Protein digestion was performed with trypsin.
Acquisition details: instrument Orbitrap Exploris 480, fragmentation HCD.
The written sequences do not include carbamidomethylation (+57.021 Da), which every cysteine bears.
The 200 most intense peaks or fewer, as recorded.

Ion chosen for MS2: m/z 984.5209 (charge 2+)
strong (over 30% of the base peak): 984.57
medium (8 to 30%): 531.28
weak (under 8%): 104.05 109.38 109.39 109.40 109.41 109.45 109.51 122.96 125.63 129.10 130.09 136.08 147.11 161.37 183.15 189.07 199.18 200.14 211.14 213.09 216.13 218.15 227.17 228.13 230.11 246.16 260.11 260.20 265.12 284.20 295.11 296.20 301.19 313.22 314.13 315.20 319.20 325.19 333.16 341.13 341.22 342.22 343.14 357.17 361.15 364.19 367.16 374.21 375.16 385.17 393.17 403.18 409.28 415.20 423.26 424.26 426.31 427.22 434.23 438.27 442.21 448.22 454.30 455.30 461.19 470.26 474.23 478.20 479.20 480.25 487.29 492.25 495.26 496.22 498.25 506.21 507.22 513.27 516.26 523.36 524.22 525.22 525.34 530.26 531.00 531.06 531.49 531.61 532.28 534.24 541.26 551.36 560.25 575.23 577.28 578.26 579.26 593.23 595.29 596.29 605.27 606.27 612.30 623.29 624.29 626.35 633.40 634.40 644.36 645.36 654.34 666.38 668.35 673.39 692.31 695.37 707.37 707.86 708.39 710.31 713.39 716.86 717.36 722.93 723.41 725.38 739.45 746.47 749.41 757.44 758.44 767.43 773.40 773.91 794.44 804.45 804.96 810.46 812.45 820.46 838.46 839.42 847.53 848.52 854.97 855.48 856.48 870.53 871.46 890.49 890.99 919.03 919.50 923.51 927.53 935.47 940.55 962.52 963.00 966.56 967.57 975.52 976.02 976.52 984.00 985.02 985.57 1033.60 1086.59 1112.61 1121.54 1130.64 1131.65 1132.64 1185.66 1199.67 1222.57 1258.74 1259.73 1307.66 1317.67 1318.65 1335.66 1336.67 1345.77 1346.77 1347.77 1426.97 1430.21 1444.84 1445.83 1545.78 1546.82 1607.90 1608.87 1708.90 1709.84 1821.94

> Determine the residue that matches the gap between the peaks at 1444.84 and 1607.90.
Difference 163.06, in line with tyrosine (Y) (residue mass 163.06).

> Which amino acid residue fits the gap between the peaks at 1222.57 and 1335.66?
The residue matching the gap of 113.09 is leucine or isoleucine (L/I), residue mass 113.08.

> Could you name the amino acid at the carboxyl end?
K (lysine).

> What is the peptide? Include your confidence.
1) MGATYVSKPGETLPIYLK (confidence 0.90)

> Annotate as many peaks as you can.
imm. M at 104.05 | y1-H2O at 129.10 | y1-NH3 at 130.09 | imm. Y at 136.08 | y1 at 147.11 | b2 at 189.07 | b3 at 260.11 | y2 at 260.20 | a4 at 333.16 | b4-H2O at 343.14 | b4 at 361.15 | y3 at 423.26 | y3 iso1 at 424.26 | a5 at 496.22 | b5-H2O at 506.21 | b5 at 524.22 | b5 iso1 at 525.22 | a6 at 595.29 | a6 iso1 at 596.29 | b6-H2O at 605.27 | b6-H2O iso1 at 606.27 | b6 at 623.29 | b6 iso1 at 624.29 | y5 at 633.40 | y5 iso1 at 634.40 | y12(2+) at 673.39 | b7-H2O at 692.31 | b14-H2O(2+) at 707.86 | b7 at 710.31 | b14(2+) at 716.86 | b14(2+) iso1 at 717.36 | y13(2+) at 722.93 | y6 at 746.47 | b15(2+) at 773.40 | b15(2+) iso1 at 773.91 | y14(2+) at 804.45 | y14(2+) iso1 at 804.96 | y7 at 847.53 | y16(2+) at 890.49 | y16(2+) iso1 at 890.99 | b9 at 935.47 | precursor-H2O(2+) at 975.52 | precursor-H2O(2+) iso1 at 976.02 | b11 at 1121.54 | y10 at 1130.64 | y10 iso1 at 1131.65 | y10 iso2 at 1132.64 | b12 at 1222.57 | y11 at 1258.74 | y11 iso1 at 1259.73 | a13 at 1307.66 | b13 at 1335.66 | b13 iso1 at 1336.67 | y12 at 1345.77 | y12 iso1 at 1346.77 | y12 iso2 at 1347.77 | y13 at 1444.84 | b15 at 1545.78 | y14 at 1607.90 | b17 at 1821.94

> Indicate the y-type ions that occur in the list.
y1, y2, y3, y5, y6, y7, y10, y11, y12, y13, y14 and y16.

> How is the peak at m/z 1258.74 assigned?
Ion: y11. m/z: 1258.74. Corresponds to the last 11 residues (KPGETLPIYLK), charge 1+.

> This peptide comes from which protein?
DUF5017 domain-containing protein (DWZ32_12155, A0AB37MBX6, Bacteroides intestinalis), residues 580 to 597 (not unique: other genes encoding it, 2).